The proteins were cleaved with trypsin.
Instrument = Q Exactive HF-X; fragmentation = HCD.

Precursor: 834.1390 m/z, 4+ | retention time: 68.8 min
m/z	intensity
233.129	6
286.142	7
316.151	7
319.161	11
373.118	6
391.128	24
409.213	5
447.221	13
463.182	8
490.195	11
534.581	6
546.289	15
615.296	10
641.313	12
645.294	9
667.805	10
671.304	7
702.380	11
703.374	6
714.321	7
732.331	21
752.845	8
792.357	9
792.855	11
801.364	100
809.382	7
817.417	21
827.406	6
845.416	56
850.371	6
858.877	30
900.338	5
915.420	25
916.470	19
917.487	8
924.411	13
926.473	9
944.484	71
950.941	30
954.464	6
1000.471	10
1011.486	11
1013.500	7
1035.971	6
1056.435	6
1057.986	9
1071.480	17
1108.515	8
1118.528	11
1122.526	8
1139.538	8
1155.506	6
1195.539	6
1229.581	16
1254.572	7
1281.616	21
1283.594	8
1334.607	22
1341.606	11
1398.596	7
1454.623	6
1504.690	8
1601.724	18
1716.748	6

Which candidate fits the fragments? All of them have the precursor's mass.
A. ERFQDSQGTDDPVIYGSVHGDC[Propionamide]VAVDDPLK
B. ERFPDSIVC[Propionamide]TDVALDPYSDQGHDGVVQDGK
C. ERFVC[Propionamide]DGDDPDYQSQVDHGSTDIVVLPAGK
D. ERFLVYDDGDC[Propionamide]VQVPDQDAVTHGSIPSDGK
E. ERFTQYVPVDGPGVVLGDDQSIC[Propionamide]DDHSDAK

Result: B, ERFPDSIVC[Propionamide]TDVALDPYSDQGHDGVVQDGK. How many b and y ions match? 1 for A, 28 for B, 0 for C, 2 for D and 0 for E.

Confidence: good
Explained peaks: [(801.364, "y15++"), (944.484, "b8"), (845.416, "b7"), (950.941, "y18++"), (858.877, "y16++"), (915.420, "y17++"), (391.128, "internal-C[Propionamide]TD"), (1334.607, "b11"), (817.417, "a7"), (732.331, "b6"), (1601.724, "y15"), (546.289, "y5"), (447.221, "y4"), (702.380, "y7"), (319.161, "y3"), (1341.606, "y13"), (1011.486, "y10"), (1118.528, "b9"), (490.195, "internal-VC[Propionamide]TD"), (792.855, "y15-NH3++"), (667.805, "b11++"), (1000.471, "y19++"), (645.294, "b5"), (1057.986, "y20++"), (926.473, "b8-H2O"), (792.357, "y15-H2O++"), (1139.538, "y11"), (1108.515, "y21++"), (1122.526, "y11-NH3"), (463.182, "internal-DPYS"), (1254.572, "y12"), (671.304, "y13++"), (286.142, "internal-DVA"), (316.151, "internal-DSI"), (714.321, "b6-H2O"), (827.406, "b7-H2O"), (373.118, "internal-C[Propionamide]TD-H2O"), (954.464, "y9"), (1195.539, "y22++"), (850.371, "y16-NH3++"), (534.581, "y15+++"), (1716.748, "y16")]